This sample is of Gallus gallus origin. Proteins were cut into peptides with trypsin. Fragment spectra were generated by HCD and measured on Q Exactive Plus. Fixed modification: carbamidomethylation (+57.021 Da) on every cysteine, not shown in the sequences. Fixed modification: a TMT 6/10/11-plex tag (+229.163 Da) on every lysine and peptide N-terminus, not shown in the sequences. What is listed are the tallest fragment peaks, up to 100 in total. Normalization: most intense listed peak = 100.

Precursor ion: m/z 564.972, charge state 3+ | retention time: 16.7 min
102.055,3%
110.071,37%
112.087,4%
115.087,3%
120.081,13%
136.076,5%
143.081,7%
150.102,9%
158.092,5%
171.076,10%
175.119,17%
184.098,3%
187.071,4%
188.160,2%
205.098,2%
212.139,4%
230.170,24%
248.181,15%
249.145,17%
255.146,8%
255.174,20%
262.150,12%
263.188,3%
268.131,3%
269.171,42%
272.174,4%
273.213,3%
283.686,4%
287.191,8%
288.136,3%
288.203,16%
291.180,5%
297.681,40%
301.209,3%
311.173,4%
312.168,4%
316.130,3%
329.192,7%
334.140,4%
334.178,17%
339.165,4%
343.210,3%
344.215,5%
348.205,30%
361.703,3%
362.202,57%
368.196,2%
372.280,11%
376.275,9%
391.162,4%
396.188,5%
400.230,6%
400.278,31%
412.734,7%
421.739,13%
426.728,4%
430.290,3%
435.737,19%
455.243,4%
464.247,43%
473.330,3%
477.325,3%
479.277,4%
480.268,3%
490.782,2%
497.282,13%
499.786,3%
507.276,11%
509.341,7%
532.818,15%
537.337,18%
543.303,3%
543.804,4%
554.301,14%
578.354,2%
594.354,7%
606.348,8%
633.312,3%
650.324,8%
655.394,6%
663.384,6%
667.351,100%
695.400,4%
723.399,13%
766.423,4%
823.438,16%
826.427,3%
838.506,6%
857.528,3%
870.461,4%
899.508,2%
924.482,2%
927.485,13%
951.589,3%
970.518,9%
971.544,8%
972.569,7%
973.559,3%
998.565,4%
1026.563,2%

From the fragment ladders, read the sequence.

The precursor at m/z 564.972, charge 3+, has a neutral mass of 1691.894 Da.

y series (read from the C-terminus; start 19.018, water plus a proton):
y1 175.119: +156.101 = R
y2 272.174: +97.055 = P
y3 329.192: +57.018 = G
y4 400.230: +71.038 = A
y5 497.282: +97.052 = P
y6 554.301: +57.019 = G
y7 667.351: +113.050 = P(+15.99)
y8 766.423: +99.072 = V
y9 823.438: +57.015 = G
y10 970.518: +147.080 = F
Interval from the last y ion to the full peptide (MH+): 722.38 = residues not identified by this step

b-ion series, N-terminus onward, starting at 1.007 (a proton):
b1 287.191: +286.184 = G with the terminal +229.16
b2 400.278: +113.087 = L/I
b3 537.337: +137.059 = H
b4 594.354: +57.017 = G
b5 723.399: +129.045 = E
b6 870.461: +147.062 = F
b7 927.485: +57.024 = G
b8 1026.563: +99.078 = V

The matched peptide is GLHGEFGVP(ox)GPAGPR, calculated mass 1691.895 Da. The masses do not tell L from I, so that choice is not read from the ladders.

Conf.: highly likely
Marked peaks: 175.119 (y1), 272.174 (y2), 329.192 (y3), 400.230 (y4), 497.282 (y5), 249.145 (y5^2+), 554.301 (y6), 667.351 (y7), 334.178 (y7^2+), 766.423 (y8), 823.438 (y9), 970.518 (y10), 287.191 (b1), 400.278 (b2), 537.337 (b3), 269.171 (b3^2+), 594.354 (b4), 297.681 (b4^2+), 723.399 (b5), 362.202 (b5^2+), 870.461 (b6), 435.737 (b6^2+), 927.485 (b7), 464.247 (b7^2+), 1026.563 (b8), 158.092 (y1-NH3), 255.146 (y2-NH3), 312.168 (y3-NH3), 650.324 (y7-NH3), 426.728 (b6-H2O^2+), 455.243 (b7-H2O^2+), 372.280 (a2), 509.341 (a3), 695.400 (a5), 998.565 (a8), 143.081 (internal P(ox)G-CO), 171.076 (internal P(ox)G), 187.071 (internal GE), 205.098 (internal FG), 268.131 (internal P(ox)GP), 316.130 (internal GEF-H2O), 334.140 (internal GEF), 339.165 (internal P(ox)GPA), 391.162 (internal GEFG), 396.188 (internal P(ox)GPAG), 102.055 (Imm-E), 110.071 (Imm-H), 112.087 (Imm-R-NH3), 120.081 (Imm-F), 230.170 (tag ion)